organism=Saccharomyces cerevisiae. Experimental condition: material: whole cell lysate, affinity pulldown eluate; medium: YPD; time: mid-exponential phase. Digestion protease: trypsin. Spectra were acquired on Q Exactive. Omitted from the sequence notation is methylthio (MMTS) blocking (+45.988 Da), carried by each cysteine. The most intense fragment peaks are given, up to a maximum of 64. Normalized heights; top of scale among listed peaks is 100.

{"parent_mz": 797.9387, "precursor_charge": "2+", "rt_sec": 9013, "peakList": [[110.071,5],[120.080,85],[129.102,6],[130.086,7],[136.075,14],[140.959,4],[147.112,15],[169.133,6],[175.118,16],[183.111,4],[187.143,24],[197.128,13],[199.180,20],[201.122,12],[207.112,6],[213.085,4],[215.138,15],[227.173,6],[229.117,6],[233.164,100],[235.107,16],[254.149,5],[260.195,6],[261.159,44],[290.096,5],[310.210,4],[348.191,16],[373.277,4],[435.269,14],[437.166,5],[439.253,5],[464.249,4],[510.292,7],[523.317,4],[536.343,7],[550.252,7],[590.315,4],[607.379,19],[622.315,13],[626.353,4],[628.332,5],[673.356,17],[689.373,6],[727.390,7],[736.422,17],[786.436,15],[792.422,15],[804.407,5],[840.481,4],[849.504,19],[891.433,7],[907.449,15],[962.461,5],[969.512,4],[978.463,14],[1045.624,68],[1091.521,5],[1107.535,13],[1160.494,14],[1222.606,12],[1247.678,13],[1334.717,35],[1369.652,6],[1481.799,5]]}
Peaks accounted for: y1 +K 147.112, y2 +I 260.195, y3 +L 373.277, y4 +Y 536.343, y5 +A 607.379, y6 +E 736.422, y7 +L 849.504, y9 +PV 1045.624, y9^2+ 523.317, y11 +SD 1247.678, y12 +S 1334.717, y13 +F 1481.799, b2 +IF 261.159, b3 +S 348.191, b5 +SD 550.252, b11 1222.606, y1-H2O 129.102, y1-NH3 130.086, a2 233.164, int PV-CO 169.133, int PV 197.128, int LI-CO 199.180, int FS-CO 207.112, int DP 213.085, int LI 227.173, int FS 235.107, int SSD 290.096, int PVL 310.210, int FSSD 437.166, int PVLE 439.253, int PVLEA 510.292, int PVLEAY 673.356, imm(F) 120.080, imm(Y) 136.075
Possible sequences:
1. IFSSDPVLEAYLIK [99%]
Modifications: none
Observed mass: 1593.863 Da
Residues the ladder does not order: S4-D5, P6-V7